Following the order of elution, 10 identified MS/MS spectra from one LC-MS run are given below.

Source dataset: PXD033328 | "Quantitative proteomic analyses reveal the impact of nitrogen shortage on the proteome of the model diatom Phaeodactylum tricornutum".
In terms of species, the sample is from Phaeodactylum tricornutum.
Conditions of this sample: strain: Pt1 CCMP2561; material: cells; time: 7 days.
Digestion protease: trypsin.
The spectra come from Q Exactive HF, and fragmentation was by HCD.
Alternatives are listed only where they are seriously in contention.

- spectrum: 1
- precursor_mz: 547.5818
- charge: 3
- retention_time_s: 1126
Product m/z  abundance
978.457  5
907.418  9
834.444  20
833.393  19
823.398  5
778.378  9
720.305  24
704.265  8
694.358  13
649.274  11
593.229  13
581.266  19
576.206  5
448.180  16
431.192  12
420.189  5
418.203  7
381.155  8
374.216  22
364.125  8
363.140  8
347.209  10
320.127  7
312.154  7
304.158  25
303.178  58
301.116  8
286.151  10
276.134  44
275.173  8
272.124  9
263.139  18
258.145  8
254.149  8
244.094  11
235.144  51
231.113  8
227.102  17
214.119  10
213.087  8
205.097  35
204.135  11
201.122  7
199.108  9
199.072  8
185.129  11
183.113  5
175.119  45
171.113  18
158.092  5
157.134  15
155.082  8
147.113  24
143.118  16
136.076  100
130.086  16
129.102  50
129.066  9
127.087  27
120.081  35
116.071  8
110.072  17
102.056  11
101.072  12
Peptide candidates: {"QDHPDQPELYDQR": 0.99}
Matched intensity: 34%
Bond coverage: 9 of 12
Taxon: Phaeodactylum tricornutum
Order taken from the database: Q1-D2, P4-D5, Q6-P7
Fragment ions:
y1: 175.119
y2: 303.178
y3: 418.203
y4: 581.266
y5: 694.358
y6: 823.398
b2: 244.094
b3: 381.155
b5: 593.229
y1-NH3: 158.092
y2-NH3: 286.151
b3-H2O: 363.140
b3-NH3: 364.125
b5-NH3: 576.206
b6-NH3: 704.265
a1: 101.072
Imm-E: 102.056
Imm-H: 110.072
Imm-Y: 136.076

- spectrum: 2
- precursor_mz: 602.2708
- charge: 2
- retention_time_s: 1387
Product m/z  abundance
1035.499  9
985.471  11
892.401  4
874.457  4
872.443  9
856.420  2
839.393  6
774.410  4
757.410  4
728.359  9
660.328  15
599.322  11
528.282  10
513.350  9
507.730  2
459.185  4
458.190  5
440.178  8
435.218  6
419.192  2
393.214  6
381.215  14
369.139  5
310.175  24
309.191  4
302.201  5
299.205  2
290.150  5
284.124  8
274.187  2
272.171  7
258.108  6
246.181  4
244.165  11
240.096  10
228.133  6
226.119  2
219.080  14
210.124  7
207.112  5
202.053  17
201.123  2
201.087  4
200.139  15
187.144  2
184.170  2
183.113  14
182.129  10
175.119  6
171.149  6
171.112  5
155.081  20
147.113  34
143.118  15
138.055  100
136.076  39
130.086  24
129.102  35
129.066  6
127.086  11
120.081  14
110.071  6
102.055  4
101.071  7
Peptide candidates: {"AM[Oxidation]EQEAFAYK": 0.99}
Matched intensity: 44%
Bond coverage: 8 of 9
Taxon: Phaeodactylum tricornutum
Order taken from the database: A1-M2
Fragment ions:
y1: 147.113
y2: 310.175
y3: 381.215
y4: 528.282
y5: 599.322
y6: 728.359
y7: 856.420
y8: 985.471
b2: 219.080
y1-H2O: 129.102
y1-NH3: 130.086
y7-NH3: 839.393
b2-CH4SO: 155.081
b3-CH4SO: 284.124
internal-AFA: 290.150
internal-EAFA: 419.192
internal-EQEA: 458.190
Imm-Q: 101.071
Imm-E: 102.055
Imm-F: 120.081
Imm-Y: 136.076

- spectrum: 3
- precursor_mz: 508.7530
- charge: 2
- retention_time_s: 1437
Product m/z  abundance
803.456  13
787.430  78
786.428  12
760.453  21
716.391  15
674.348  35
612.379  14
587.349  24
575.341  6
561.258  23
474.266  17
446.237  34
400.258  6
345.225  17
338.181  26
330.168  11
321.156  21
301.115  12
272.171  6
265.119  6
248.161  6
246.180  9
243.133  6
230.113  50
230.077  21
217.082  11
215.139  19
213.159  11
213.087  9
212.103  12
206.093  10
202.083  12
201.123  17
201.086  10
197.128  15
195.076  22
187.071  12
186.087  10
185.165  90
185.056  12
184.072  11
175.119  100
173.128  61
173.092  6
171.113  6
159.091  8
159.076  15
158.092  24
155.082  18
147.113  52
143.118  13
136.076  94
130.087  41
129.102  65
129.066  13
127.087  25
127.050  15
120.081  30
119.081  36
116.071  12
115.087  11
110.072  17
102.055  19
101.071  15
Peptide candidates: {"NDAELEGIR": 0.99}
Matched intensity: 23%
Bond coverage: 6 of 8
Taxon: Phaeodactylum tricornutum
Order taken from the database: N1-D2, G7-I8
Fragment ions:
y1: 175.119
y3: 345.225
y4: 474.266
y5: 587.349
y6: 716.391
y7: 787.430
b2: 230.077
b3: 301.115
y1-NH3: 158.092
a2: 202.083
Imm-E: 102.055

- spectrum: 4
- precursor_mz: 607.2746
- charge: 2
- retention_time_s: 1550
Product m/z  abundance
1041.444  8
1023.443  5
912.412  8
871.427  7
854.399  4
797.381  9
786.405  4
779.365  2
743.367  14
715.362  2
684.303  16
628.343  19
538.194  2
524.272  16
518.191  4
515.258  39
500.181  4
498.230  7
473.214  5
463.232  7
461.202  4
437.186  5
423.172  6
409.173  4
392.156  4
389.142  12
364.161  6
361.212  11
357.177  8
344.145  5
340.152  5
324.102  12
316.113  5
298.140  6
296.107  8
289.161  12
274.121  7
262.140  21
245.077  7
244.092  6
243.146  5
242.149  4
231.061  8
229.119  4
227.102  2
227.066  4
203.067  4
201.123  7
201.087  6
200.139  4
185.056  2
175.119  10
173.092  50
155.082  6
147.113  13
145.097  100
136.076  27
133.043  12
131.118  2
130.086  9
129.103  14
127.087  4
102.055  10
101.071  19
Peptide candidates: {"TAEDLC[Carbamidomethyl]YVDK": 0.99}
Matched intensity: 61%
Bond coverage: 8 of 9
Taxon: Phaeodactylum tricornutum
Order taken from the database: T1-A2
Fragment ions:
y1: 147.113
y2: 262.140
y3: 361.212
y4: 524.272
y5: 684.303
y6: 797.381
y7: 912.412
b2: 173.092
y1-H2O: 129.103
y1-NH3: 130.086
y8-H2O: 1023.443
b2-H2O: 155.082
a2: 145.097
internal-AE: 201.087
internal-DL-CO: 201.123
internal-ED-H2O: 227.066
internal-DL: 229.119
internal-ED: 245.077
internal-LC[Carbamidomethyl]: 274.121
internal-C[Carbamidomethyl]Y-CO: 296.107
internal-AED: 316.113
internal-C[Carbamidomethyl]Y: 324.102
internal-C[Carbamidomethyl]YV: 423.172
internal-LC[Carbamidomethyl]Y: 437.186
internal-EDLC[Carbamidomethyl]: 518.191
internal-C[Carbamidomethyl]YVD: 538.194
Imm-E: 102.055
Imm-C(cam): 133.043
Imm-Y: 136.076

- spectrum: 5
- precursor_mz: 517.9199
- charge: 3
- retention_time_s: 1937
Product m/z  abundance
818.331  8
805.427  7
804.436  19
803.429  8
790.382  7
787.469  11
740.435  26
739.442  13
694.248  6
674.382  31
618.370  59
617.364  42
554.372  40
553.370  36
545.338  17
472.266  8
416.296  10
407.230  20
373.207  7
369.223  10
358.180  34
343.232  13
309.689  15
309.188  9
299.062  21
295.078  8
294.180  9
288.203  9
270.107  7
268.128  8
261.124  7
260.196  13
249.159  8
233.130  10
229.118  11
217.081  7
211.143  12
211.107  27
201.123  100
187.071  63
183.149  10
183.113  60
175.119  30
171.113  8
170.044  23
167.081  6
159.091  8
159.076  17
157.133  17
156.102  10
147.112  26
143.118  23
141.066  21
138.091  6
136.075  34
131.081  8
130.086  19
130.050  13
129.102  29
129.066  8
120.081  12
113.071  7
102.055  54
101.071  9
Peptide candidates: {"M[Oxidation]M[Oxidation]QAEAAIEELRK": 0.90}
Matched intensity: 18%
Bond coverage: 7 of 12
Taxon: Phaeodactylum tricornutum
Order taken from the database: Q3-A6, L11-R12
Fragment ions:
y1: 147.112
y3: 416.296
y4: 545.338
y5: 674.382
y6: 787.469
b2: 295.078
b6: 694.248
y1-H2O: 129.102
y1-NH3: 130.086
Imm-Q: 101.071
Imm-E: 102.055

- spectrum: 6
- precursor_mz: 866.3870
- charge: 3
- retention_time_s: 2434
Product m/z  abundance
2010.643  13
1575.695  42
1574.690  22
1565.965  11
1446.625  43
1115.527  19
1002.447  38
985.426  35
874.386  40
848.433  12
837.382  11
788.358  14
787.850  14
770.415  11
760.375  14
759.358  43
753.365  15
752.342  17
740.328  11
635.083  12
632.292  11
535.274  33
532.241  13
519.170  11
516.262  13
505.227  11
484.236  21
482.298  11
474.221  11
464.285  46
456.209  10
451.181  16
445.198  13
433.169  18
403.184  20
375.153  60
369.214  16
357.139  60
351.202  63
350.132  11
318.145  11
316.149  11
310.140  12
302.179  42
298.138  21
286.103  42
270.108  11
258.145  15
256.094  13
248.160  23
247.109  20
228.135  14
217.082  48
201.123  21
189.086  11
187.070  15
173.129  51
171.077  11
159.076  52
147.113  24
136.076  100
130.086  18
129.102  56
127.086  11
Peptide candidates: {"ASDTVDAYTVGASDEIQDSHSAETK": 0.99}
Matched intensity: 64%
Bond coverage: 13 of 24
Taxon: Phaeodactylum tricornutum
Order taken from the database: A1-S2, D3-T4, D6-T9, G11-A12, S13-E15, S19-H20, S21-E23
Fragment ions:
y1: 147.113
y2: 248.160
y5: 535.274
y7: 759.358
y8: 874.386
y9: 1002.447
y10: 1115.527
y13: 1446.625
y15: 1574.690
y15 2+: 787.850
y16 2+: 837.382
b2: 159.076
b4: 375.153
b5: 474.221
y1-H2O: 129.102
y1-NH3: 130.086
y9-NH3: 985.426
b3-H2O: 256.094
b4-H2O: 357.139
b5-H2O: 456.209
internal-TV-CO: 173.129
internal-DA: 187.070
internal-DT-CO: 189.086
internal-TV: 201.123
internal-DT: 217.082
internal-VGA: 228.135
internal-TVG: 258.145
internal-DTV-H2O: 298.138
internal-DTV: 316.149
internal-DAY: 350.132
internal-SDTV: 403.184
internal-DAYT: 451.181
Imm-Y: 136.076
y15 2+ iso1: 788.358

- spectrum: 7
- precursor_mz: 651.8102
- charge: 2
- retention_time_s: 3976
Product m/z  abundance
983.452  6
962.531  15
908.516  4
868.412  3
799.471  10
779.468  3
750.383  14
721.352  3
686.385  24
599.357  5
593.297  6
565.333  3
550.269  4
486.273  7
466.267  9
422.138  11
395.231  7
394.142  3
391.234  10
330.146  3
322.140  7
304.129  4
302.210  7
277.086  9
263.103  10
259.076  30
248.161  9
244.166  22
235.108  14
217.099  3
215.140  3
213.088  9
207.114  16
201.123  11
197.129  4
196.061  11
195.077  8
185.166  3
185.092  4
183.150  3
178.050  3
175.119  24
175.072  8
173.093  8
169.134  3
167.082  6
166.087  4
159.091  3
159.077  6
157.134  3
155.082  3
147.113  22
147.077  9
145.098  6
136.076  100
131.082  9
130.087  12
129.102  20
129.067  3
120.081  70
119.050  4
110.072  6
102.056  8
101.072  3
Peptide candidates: {"EM[Oxidation]YLSILM[Oxidation]DR": 0.90}
Matched intensity: 38%
Bond coverage: 4 of 9
Taxon: Phaeodactylum tricornutum
Order taken from the database: E1-M2, Y3-L4, S5-I6, L7-D9
Fragment ions:
y1: 175.119
y4: 550.269
y6: 750.383
b2: 277.086
y6-CH4SO: 686.385
y7-CH4SO: 799.471
y8-CH4SO: 962.531
b2-CH4SO: 213.088
b2-H2O: 259.076
b3-H2O: 422.138
a1: 102.056
Imm-Y: 136.076
Probably co-isolated: SSFDFQSDFPK (2+, m/z 652.79): y1 147.113, b2 175.072, y2 244.166, b3 322.140, y3 391.234, y5 593.297, y6 721.352, y8 983.452

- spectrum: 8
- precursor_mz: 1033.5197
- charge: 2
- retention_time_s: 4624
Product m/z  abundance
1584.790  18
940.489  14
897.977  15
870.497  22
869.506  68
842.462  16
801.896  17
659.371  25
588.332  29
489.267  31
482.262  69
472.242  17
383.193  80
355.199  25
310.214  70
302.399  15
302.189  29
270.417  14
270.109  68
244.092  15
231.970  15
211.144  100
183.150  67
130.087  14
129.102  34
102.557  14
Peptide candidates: {"GDPLVVDQDEEPLAVNLDK": 0.90}
Matched intensity: 81%
Bond coverage: 7 of 18
Taxon: Phaeodactylum tricornutum
Order taken from the database: G1-P3, V6-E11, P12-L13, N16-K19
Fragment ions:
y4: 489.267
y5: 588.332
y6: 659.371
y8: 869.506
y14: 1584.790
b3: 270.109
b4: 383.193
b5: 482.262
y1-H2O: 129.102
y1-NH3: 130.087
y4-NH3: 472.242
a4: 355.199
internal-PL-CO: 183.150
internal-PL: 211.144
internal-DQ: 244.092
internal-PLV: 310.214

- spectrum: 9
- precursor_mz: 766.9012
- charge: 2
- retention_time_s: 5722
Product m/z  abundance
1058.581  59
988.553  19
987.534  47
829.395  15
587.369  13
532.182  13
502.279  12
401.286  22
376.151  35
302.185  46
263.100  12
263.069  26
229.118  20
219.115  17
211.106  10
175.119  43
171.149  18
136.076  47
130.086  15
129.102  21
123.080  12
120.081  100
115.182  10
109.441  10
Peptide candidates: {"IDM[Oxidation]VASEALADLIR": 0.90}
Matched intensity: 29%
Bond coverage: 5 of 13
Taxon: Phaeodactylum tricornutum
Order taken from the database: I1-D2, A5-D11
Fragment ions:
y1: 175.119
y3: 401.286
y10: 1058.581
b2: 229.118
b3: 376.151
b2-H2O: 211.106

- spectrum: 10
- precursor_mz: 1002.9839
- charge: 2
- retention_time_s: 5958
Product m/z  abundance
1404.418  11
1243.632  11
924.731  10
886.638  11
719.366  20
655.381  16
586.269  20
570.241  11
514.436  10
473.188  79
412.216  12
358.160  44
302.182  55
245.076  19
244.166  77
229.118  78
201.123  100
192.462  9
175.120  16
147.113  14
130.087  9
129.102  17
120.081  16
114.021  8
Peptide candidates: {"DIEDLIEDETITGGM[Oxidation]IPK": 0.90}
Matched intensity: 70%
Bond coverage: 6 of 17
Taxon: Phaeodactylum tricornutum
Order taken from the database: D1-I2, I6-I16
Fragment ions:
y1: 147.113
y2: 244.166
b2: 229.118
b3: 358.160
b4: 473.188
b5: 586.269
y1-H2O: 129.102
y1-NH3: 130.087
y7-CH4SO: 655.381
a2: 201.123
internal-ED: 245.076